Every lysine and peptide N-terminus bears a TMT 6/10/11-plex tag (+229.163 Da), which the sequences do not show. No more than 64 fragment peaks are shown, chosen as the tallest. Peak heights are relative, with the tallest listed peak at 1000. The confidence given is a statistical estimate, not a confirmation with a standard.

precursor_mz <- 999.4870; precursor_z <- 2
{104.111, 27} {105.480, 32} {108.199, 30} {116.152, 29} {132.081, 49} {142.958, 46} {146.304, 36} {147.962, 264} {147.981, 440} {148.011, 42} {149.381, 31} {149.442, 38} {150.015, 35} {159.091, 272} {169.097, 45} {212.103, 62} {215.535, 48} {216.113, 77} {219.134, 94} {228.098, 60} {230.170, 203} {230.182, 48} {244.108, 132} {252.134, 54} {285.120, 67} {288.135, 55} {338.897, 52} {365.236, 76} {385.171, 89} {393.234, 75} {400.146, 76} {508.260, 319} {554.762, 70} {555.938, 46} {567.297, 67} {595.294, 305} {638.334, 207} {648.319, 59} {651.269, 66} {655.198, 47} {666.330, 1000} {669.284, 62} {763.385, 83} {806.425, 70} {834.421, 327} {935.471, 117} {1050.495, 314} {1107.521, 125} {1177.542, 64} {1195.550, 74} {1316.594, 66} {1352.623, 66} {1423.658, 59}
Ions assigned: 219.134 [y2 +TV], 393.234 [b1 +Y], 508.260 [b2 +D], 595.294 [b3 +S], 666.330 [b4 +A], 763.385 [b5 +P], 834.421 [b6 +A], 935.471 [b7 +T], 1050.495 [b8 +D], 1107.521 [b9 +G], 1352.623 [b12 +SGT], 1423.658 [b13 +A], 648.319 [b4-H2O], 365.236 [a1], 567.297 [a3], 638.334 [a4], 806.425 [a6], 169.097 [internal AP], 216.113 [internal GW-CO], 244.108 [internal GW], 288.135 [internal WT], 385.171 [internal PATD], 159.091 [Imm-W], 230.170 [intact tag]
Suggested sequence: YDSAPATDGSGTALGWTV
Assignment confidence: firm
Could also be: none in contention
Calculated monoisotopic mass: 1996.9581 Da
Intensity explained: 67%
Cleavages seen: 12 of 17
Source protein: Streptavidin (P22629)
Residues: 84-101
Taxon: Streptomyces avidinii
Specificity: one end was not made by the enzyme
Order taken from the database: S10-T12, L14-W16, T17-V18

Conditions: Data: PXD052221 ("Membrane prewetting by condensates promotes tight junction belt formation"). Sample origin: Canis lupus familiaris. For digestion, trypsin was used. Acquisition instrument: Orbitrap Fusion Lumos.